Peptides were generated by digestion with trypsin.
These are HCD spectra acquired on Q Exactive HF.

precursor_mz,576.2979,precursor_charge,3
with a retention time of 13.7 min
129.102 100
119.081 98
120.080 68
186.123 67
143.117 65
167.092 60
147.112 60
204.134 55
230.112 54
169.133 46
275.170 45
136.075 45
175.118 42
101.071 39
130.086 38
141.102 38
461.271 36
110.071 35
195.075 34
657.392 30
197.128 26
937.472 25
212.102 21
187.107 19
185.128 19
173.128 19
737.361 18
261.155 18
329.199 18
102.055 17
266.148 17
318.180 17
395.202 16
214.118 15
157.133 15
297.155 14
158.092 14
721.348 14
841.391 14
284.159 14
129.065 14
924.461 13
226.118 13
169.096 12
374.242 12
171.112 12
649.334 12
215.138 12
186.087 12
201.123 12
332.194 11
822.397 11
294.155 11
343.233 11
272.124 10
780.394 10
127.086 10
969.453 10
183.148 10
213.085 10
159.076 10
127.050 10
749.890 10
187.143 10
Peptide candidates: {"TQTVH[+57.0215]FQGNPVSVAGK": 0.70}
Fragment matches: 101.07: Q immonium | 110.07: H immonium | 120.08: F immonium | 129.10: y1-H2O | 130.09: y1-NH3 | 147.11: y1 | 186.12: y2-H2O | 187.11: y2-NH3 | 204.13: y2 | 212.10: b2-H2O | 213.09: b2-NH3 | 230.11: b2 | 266.15: int PVS-H2O | 275.17: y3 | 284.16: int PVS | 329.20: y7++ | 374.24: y4 | 395.20: int TVH[+57.0215] | 461.27: y5 | 649.33: y12++ | 657.39: y7